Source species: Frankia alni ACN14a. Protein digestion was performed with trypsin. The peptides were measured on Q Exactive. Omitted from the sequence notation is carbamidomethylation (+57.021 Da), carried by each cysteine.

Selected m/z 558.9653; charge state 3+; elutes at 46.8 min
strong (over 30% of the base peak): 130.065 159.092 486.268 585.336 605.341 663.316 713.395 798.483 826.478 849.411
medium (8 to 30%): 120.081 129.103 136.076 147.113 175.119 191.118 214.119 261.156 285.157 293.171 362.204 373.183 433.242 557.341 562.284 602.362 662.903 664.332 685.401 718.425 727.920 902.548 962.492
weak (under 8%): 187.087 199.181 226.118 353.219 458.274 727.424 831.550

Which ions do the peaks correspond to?
y1 147.113; y2 261.156; y3 362.204; y4 433.242; y5 562.284; y7 849.411; y8 962.492; b3 373.183; b4 486.268; b5 585.336; b5^2+ 293.171; b6 713.395; b7 826.478; y1-H2O 129.103; a4 458.274; a5 557.341; a6 685.401; a7 798.483; imm(W) 159.092

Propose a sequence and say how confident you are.
RSELVQIWTEATNK (confidence 0.99)

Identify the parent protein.
DNA-directed RNA polymerase subunit beta' (rpoC, Q0RRS9), residues 757 to 770.

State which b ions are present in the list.
b3, b4, b5, b6 and b7.